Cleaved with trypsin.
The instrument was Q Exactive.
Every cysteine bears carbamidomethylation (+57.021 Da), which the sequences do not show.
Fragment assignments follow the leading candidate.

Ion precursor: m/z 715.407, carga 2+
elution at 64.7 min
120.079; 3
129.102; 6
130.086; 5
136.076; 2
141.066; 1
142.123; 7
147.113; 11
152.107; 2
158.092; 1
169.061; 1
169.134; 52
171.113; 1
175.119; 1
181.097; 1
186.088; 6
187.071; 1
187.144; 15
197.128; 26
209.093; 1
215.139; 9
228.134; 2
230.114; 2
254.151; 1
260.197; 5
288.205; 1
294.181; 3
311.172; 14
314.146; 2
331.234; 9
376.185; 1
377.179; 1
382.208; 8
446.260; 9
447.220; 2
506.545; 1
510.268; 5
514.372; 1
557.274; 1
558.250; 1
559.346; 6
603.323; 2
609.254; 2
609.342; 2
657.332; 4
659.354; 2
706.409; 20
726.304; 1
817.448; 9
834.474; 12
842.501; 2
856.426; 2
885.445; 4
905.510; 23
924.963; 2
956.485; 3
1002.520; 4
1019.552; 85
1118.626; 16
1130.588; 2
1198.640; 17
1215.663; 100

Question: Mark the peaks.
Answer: imm(F) (120.079); y1-H2O (129.102); y1-NH3 (130.086); y1 (147.113); int NA-CO (158.092); int NA (186.088); int DA (187.071); a2 (187.144); b2-H2O (197.128); b2 (215.139); y2 (260.197); b3-H2O (294.181); int PVN (311.172); int NAQ (314.146); y3 (331.234); int FID (376.185); int PVNA (382.208); y4 (446.260); int PVNAQ (510.268); y5 (559.346); int PVNAQF (657.332); y6 (706.409); y7-NH3 (817.448); y7 (834.474); y8 (905.510); y9-NH3 (1002.520); y9 (1019.552); y10 (1118.626); y11-NH3 (1198.640); y11 (1215.663)

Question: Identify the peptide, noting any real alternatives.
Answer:
1) LTPVNAQFIDAIK: 99%